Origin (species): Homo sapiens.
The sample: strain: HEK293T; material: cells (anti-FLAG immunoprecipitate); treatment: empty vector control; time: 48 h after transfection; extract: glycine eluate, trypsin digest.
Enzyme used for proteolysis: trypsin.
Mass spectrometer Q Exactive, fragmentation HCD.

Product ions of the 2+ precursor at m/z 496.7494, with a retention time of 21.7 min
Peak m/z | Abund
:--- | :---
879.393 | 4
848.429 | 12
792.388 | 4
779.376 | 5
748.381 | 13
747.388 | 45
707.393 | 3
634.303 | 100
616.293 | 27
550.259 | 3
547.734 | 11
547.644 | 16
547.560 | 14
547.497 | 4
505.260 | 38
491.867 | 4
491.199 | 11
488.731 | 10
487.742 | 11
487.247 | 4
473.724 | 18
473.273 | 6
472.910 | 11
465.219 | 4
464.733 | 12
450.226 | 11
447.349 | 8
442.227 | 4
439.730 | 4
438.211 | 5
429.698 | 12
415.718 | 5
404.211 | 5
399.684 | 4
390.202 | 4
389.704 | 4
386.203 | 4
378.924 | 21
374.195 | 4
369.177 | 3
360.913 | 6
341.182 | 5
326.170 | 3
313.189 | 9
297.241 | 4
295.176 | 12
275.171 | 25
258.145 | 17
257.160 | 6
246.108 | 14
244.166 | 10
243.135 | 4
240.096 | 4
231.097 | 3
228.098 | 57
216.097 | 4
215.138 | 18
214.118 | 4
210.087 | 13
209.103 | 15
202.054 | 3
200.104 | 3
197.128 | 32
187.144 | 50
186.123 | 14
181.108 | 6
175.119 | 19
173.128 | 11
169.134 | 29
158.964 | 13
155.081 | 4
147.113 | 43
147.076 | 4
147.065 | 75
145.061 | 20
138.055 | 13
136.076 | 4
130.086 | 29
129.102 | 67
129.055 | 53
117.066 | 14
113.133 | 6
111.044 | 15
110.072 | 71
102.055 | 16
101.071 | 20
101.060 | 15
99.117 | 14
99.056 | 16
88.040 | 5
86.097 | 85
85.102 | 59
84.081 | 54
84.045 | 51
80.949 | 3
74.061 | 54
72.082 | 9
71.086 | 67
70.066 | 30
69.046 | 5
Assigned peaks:
* 634.303 = y5
* 86.097 = immonium L/I
* 129.102 = y1-H2O
* 228.098 = b3-H2O
* 84.081 = immonium K-NH3
* 74.061 = immonium T
* 84.045 = immonium E-H2O
* 747.388 = y6
* 147.113 = y1
* 505.260 = y4
* 130.086 = y1-NH3
* 616.293 = y5-H2O
* 275.171 = y2
* 101.071 = immonium Q
* 145.061 = b2
* 258.145 = y2-NH3
* 102.055 = immonium E
* 117.066 = a2
* 246.108 = b3
* 848.429 = y7
* 487.742 = precursor-H2O++
* 257.160 = y2-H2O
* 404.211 = y3
* 341.182 = b4-H2O
* 415.718 = y7-H2O++
* 386.203 = y3-H2O
* 374.195 = y6++
* 487.247 = y4-H2O
Suggested sequence: GSTIETEQK, confident
Chemical formula: C40H69N11O18 | Calculated monoisotopic mass: 991.4822 Da | Mass error: +2.1 ppm | Matched intensity: 46% | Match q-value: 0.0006 | Protein match: Protein enabled homolog (ENAH, Q8N8S7) | Location: 462-470 | Neutral mass: 991.484 Da